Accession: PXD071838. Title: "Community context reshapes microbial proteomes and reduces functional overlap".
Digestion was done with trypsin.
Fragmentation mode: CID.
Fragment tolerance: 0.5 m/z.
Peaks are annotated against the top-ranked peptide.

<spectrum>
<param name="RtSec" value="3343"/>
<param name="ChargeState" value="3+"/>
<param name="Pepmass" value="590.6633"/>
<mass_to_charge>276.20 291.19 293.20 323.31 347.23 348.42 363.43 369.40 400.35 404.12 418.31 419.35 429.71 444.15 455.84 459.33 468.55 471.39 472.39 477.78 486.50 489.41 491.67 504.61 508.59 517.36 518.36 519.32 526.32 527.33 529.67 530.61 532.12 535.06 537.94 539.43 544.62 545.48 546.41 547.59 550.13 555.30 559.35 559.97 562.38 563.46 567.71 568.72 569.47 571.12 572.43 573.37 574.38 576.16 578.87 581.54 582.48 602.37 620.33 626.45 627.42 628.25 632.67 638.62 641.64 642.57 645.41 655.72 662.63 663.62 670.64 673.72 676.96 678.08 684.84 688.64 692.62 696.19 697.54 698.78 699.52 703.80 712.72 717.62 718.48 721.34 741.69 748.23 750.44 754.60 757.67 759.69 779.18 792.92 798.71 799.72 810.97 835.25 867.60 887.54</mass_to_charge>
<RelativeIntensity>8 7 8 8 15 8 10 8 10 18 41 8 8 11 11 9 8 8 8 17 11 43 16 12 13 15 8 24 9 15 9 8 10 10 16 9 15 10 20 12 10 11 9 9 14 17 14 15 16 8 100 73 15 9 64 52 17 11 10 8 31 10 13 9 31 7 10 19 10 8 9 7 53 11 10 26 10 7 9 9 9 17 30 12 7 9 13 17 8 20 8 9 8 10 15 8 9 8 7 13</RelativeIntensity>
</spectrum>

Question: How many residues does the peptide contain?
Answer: The peptide is 17 residues long.

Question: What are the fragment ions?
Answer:
y2 276.20
y3 347.23
y4 418.31
y5 489.41
y6 602.37
y7 717.62
y15^2 779.18
b7 754.60
b8 867.60
b12^2 641.64
b13^2 676.96
b15^2 748.23
b16^2 798.71
y5-H2O 471.39
b14^2 or y14-H2O^2 712.72
y4 iso1 419.35
y7 iso1 718.48

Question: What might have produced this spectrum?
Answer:
* VNDKVVVLDADLAAATR (0.99)